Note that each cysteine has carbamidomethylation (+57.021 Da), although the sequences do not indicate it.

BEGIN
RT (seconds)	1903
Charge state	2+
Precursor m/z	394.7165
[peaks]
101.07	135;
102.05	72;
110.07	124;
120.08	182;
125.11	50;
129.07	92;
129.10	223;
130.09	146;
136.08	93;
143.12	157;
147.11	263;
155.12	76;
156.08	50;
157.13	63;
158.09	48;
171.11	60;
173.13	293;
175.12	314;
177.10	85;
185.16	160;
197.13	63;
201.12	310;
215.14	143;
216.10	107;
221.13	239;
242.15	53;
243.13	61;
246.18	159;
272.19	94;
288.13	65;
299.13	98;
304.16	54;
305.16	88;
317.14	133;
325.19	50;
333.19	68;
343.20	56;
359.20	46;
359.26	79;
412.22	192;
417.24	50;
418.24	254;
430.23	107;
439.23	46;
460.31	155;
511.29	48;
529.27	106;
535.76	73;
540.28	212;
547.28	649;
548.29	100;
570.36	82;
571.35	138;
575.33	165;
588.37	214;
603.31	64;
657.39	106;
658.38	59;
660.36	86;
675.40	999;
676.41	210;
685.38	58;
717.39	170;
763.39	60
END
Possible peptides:
  EAASAALR - 0.95
PTMs: none; Theoretical neutral mass: 787.4188 Da; Error: -0.5 ppm; Explained intensity: 21%; Bond coverage: 4 of 7; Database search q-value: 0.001; Measured neutral mass: 787.418 Da; Residues the ladder does not order: E1-A2, S4-A6
Identified fragments: y(1)-H2O (157.13); a(2) (173.13); y(1) (175.12); b(2) (201.12); b(3) (272.19); y(2) (288.13); b(5)-H2O (412.22); b(5) or y(4) (430.23); y(6)-H2O (570.36); y(6)-NH3 (571.35); y(6) (588.37)

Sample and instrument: Species in the dataset: Mus musculus and Rattus norvegicus. Sample details: material: brain plasma membrane-enriched fraction; genotype: TRPC1 knockout; treatment: affinity purification with anti-TRPC1 antibodies (1A+1B); extract: solubilised in ComplexioLyte CL-91. The proteins underwent trypsin digestion. Fragment m/z values are accurate only to about 0.5.